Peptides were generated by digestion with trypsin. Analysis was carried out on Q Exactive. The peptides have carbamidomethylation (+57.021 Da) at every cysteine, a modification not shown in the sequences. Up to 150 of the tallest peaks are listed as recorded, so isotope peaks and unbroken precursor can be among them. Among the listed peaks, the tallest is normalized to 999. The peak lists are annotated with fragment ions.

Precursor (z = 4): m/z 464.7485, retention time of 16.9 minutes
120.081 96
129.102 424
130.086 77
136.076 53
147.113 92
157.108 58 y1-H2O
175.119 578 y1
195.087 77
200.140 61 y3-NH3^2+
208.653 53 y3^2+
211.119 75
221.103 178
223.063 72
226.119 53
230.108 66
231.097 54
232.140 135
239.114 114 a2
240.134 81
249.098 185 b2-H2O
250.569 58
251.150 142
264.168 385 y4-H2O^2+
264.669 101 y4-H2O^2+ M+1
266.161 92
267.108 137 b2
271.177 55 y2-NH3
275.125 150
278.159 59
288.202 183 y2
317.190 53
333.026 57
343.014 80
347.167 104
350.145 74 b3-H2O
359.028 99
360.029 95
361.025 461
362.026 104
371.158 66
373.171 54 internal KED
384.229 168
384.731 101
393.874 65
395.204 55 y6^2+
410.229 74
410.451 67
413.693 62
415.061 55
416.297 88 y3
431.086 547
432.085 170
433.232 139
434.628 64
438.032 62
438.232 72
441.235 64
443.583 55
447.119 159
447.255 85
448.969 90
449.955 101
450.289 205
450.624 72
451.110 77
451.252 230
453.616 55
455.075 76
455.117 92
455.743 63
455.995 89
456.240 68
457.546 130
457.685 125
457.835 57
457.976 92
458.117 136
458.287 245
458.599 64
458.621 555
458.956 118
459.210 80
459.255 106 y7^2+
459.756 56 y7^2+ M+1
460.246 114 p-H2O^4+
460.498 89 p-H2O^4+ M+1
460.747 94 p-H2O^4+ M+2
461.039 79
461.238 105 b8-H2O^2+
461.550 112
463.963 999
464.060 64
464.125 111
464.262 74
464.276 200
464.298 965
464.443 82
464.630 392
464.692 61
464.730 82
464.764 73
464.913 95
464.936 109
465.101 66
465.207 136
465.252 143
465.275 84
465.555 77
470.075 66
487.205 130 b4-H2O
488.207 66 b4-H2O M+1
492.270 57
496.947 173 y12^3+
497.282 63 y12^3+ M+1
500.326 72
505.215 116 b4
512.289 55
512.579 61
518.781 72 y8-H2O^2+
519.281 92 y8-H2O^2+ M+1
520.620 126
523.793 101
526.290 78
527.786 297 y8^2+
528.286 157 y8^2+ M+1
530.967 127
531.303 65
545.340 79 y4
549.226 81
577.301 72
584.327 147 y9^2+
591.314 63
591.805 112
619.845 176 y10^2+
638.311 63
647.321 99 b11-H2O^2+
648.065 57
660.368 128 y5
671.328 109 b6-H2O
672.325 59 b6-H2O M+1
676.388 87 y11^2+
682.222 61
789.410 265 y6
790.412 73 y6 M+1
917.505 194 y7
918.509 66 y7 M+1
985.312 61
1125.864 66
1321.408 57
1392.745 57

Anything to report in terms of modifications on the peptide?
No reportable modification.

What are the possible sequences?
EHTHLALHKEDEKIR
Match confidence: 99%

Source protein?
Respiratory nitrate reductase 2 alpha chain (narZ, P19319), residues 981 to 995.

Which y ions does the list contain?
y1, y2, y3, y4, y5, y6, y7, y8, y9, y10, y11 and y12.

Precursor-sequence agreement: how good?
That is an error of -2.8 ppm, since the calculated m/z is 464.7498.

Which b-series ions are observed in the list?
b2 and b4.